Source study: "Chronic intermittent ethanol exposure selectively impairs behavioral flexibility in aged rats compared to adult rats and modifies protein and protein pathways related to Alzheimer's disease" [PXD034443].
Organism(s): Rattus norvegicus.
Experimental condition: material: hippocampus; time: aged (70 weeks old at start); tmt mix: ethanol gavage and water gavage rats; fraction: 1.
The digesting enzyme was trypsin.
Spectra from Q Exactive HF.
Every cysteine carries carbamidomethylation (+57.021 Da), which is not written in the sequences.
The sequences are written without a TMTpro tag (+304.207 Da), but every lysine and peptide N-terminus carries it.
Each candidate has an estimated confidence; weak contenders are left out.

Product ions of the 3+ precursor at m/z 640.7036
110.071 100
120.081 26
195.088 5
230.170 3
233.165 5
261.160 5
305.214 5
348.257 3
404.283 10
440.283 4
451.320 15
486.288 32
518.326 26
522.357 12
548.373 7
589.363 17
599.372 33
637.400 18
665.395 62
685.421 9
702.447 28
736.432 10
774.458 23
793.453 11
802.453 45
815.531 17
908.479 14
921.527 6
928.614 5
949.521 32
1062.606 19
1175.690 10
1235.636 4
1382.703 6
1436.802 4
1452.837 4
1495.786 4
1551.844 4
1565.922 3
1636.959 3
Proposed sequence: VANLLLCM(+15.99)YAK
Assignment confidence: 98%
PTMs: oxidation on M8; Theoretical neutral mass: 1919.0870 Da; Mass error: +1.0 ppm; Bonds covered: 8 of 10; Source protein: Late endosomal/lysosomal adaptor, MAPK and MTOR activator 2 (Lamtor2, A0A1B0GWT7); Protein's organism: Rattus norvegicus; Precursor neutral mass: 1919.089 Da; Stretches of unproven order: A2-N3, C7-M8
Peak identities: y(1) = 451.320; y(2) = 522.357; y(3) = 685.421; b(1) = 404.283; b(3) = 589.363; b(4) = 702.447; b(5) = 815.531; b(6) = 928.614; whole tag = 305.214